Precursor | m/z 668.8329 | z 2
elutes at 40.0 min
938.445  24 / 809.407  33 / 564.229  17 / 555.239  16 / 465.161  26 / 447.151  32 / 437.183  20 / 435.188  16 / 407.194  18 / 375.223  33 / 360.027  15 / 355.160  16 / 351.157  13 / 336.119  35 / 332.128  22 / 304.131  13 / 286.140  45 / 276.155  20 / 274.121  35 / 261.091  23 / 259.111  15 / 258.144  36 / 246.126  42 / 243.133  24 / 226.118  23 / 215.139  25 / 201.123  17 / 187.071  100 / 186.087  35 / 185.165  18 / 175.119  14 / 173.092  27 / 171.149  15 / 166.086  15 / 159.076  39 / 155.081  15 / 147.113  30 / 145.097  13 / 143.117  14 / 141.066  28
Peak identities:
y1: 147.113
y2: 276.155
y3: 375.223
y7: 809.407
y8: 938.445
b2: 187.071
b3: 286.140
a2: 159.076
a3: 258.144
internal GYD: 336.119
internal GYDV: 435.188
internal EGYD: 465.161
Candidate sequences:
1. GEVLEGYDVVEK (99%)
Modifications: none
Formula: C59H93N13O22
Calculated monoisotopic mass: 1335.6558 Da
Intensity explained: 43%
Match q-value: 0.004
From protein: Peptidyl-prolyl cis-trans isomerase (MMYC01_205749, A0A175W0I4)
Protein positions: 162-173
Protein's organism: Madurella mycetomatis
Precursor neutral mass: 1335.651 Da
Stretches of unproven order: G1-E2, G6-V9

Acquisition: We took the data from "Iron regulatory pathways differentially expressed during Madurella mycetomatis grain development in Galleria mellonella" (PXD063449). Organism: Madurella mycetomatis. Sample conditions: strain: MM55; material: mycelia; treatment: iron limitation; time: 7 days; medium: iron-deplete yeast nitrogen base with glucose and glutamine, pH 6.5; extract: SDS lysate, FASP tryptic digest. Cleavage enzyme: trypsin. Peptides were fragmented with HCD and the spectra were recorded on Q Exactive.